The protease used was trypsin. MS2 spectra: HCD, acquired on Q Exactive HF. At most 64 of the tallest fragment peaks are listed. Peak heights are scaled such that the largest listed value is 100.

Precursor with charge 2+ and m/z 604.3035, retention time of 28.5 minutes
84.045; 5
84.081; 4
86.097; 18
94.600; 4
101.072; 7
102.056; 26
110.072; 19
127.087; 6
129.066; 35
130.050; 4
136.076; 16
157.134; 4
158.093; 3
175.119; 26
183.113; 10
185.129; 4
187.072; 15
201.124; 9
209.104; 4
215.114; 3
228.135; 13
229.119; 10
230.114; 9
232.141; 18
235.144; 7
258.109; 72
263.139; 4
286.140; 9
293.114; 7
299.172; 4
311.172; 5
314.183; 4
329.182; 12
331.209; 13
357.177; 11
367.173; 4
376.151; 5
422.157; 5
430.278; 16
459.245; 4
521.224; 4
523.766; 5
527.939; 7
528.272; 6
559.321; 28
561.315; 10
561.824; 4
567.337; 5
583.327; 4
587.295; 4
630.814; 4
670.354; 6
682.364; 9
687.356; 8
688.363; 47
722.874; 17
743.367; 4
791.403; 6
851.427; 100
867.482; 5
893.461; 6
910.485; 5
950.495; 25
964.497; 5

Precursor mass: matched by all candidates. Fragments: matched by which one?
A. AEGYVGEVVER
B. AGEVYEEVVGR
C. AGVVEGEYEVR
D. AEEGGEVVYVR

B, AGEVYEEVVGR.

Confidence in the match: 0.99
Peak assignments:
851.427 → y_7
258.109 → b_3
688.363 → y_6
129.066 → b_2
559.321 → y_5
102.056 → imm E
175.119 → y_1
950.495 → y_8
232.141 → y_2
136.076 → imm Y
430.278 → y_4
187.072 → int(GE)
331.209 → y_3
329.182 → a_4
357.177 → b_4
229.119 → int(EV)
201.124 → int(EV-CO)
230.114 → a_3
286.140 → int(GEV)
101.072 → a_2
293.114 → int(YE)
235.144 → int(VY-CO)
670.354 → y_6-H2O
84.045 → imm E-H2O
422.157 → int(YEE)
521.224 → int(EVYE)
263.139 → int(VY)
314.183 → y_3-NH3
215.114 → y_2-NH3
158.093 → y_1-NH3